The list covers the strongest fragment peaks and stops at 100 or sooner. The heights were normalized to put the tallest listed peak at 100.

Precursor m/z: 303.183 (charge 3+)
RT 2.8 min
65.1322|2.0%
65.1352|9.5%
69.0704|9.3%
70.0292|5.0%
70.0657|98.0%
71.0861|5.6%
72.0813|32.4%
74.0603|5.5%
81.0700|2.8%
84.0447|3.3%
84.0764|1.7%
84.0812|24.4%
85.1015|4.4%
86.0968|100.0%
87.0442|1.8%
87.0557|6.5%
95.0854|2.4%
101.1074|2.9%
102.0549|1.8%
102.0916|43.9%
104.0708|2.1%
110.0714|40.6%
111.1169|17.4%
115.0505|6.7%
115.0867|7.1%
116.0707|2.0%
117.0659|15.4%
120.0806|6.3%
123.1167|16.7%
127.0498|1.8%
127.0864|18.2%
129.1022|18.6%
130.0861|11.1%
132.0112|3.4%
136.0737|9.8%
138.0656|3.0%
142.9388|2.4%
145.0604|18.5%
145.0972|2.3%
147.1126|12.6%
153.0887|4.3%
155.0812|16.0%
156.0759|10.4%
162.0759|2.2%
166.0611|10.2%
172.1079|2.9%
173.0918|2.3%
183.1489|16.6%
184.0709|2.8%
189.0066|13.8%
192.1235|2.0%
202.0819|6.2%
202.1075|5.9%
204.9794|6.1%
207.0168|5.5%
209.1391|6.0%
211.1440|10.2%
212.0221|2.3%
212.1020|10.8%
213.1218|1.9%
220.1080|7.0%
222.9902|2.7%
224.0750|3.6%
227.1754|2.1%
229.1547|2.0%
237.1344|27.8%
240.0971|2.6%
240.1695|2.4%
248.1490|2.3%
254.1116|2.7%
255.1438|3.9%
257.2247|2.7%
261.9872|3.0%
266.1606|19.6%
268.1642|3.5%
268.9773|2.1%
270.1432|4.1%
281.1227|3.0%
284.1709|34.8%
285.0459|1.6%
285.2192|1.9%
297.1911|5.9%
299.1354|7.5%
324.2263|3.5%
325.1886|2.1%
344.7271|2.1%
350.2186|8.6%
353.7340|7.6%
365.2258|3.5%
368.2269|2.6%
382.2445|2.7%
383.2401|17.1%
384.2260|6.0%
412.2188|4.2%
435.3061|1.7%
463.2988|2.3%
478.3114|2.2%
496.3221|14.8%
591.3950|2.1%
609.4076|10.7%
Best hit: SGGPLIVHK (prob. 0.99)
Mods: none | Chemical formula: C41H70N12O11 | Intensity explained: 69% | Backbone bonds with an ion: 7 of 8 | Protein: Complement factor B (CFB, P00751) | Position in protein: 699-707 | Organism: Homo sapiens | Precursor neutral mass: 906.527 Da
Annotation: 147.1126: y1, 74.0603: y1 2+, 284.1709: y2, 383.2401: y3, 192.1235: y3 2+, 496.3221: y4, 609.4076: y5, 353.7340: y6 2+, 382.2445: y7 2+, 145.0604: b2, 202.0819: b3, 299.1354: b4, 412.2188: b5, 129.1022: y1-H2O, 130.0861: y1-NH3, 266.1606: y2-H2O, 478.3114: y4-H2O, 127.0498: b2-H2O, 184.0709: b3-H2O, 281.1227: b4-H2O, 117.0659: a2, 384.2260: a5, 87.0557: int GG-CO, 115.0505: int GG, 127.0864: int GP-CO, 155.0812: int GP, 183.1489: int PL-CO, 209.1391: int VH-CO, 211.1440: int PL, 212.1020: int GGP, 227.1754: int LI, 237.1344: int VH, 268.1642: int GPL, 324.2263: int PLI, 325.1886: int GGPL, 350.2186: int IVH, 463.2988: int LIVH, 70.0657: immonium P, 72.0813: immonium V, 84.0812: immonium K-NH3, 86.0968: immonium L/I, 101.1074: immonium K, 110.0714: immonium H

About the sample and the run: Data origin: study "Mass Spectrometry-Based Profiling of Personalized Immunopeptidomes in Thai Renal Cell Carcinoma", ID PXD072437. Biological source: Homo sapiens. Experimental condition: material: kidney tumour tissue; clinical group: renal cell carcinoma; extract: HLA class I immunopeptides (W6/32 immunoprecipitation); fraction: 11. There was no protease digestion in this experiment. Acquisition instrument: Q Exactive HF.